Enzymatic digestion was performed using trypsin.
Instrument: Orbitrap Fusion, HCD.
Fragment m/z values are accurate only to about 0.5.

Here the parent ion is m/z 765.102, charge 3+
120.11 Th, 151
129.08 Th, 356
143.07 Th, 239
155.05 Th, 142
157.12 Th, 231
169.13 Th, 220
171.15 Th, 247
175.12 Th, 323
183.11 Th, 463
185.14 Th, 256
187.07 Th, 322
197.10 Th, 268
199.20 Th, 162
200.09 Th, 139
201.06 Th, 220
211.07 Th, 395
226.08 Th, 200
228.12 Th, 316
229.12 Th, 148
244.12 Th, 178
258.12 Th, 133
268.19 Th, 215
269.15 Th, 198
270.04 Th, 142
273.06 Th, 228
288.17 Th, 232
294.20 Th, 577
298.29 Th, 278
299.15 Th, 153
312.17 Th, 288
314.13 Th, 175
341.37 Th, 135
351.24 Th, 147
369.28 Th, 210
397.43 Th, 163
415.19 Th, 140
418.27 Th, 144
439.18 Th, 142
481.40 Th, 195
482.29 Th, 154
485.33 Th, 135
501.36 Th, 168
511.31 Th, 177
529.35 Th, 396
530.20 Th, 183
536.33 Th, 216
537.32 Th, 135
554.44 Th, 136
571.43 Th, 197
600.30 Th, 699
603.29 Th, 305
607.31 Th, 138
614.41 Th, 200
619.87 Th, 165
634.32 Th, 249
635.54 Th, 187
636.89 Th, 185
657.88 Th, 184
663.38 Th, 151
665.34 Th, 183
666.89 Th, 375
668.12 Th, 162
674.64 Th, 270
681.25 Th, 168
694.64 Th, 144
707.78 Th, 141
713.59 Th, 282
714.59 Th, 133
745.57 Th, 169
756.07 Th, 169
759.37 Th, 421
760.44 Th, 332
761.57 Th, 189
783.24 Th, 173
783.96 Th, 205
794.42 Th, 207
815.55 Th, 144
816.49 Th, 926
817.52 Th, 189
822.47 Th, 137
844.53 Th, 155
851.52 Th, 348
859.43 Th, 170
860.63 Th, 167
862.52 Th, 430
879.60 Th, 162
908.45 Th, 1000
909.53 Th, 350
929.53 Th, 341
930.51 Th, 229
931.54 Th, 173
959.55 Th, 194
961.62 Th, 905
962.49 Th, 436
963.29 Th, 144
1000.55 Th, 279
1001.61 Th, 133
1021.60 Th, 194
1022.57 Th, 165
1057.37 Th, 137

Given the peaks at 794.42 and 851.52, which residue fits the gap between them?
The difference is 57.10, which corresponds to glycine (G), residue mass 57.02.

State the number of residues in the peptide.
21 amino acid residues.

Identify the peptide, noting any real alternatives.
VVEPRPALVPLTLGGEETLFR
Conf.: almost certain, 99%
Lower-ranked matches: none

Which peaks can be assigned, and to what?
120.11 → imm. F
157.12 → y1-H2O
171.15 → a2
175.12 → y1
199.20 → b2
418.27 → y3-NH3
481.40 → b9(2+)
536.33 → y4
636.89 → b12(2+)
665.34 → y5
666.89 → y12(2+)
759.37 → prec-H2O(3+)
794.42 → y6
844.53 → b8-H2O
851.52 → y7
862.52 → b8
879.60 → b17(2+)
908.45 → y8
909.53 → y8+i
961.62 → b9
962.49 → b9+i
1021.60 → y9

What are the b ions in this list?
b2, b8, b9, b12 and b17.

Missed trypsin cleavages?
Count: 0.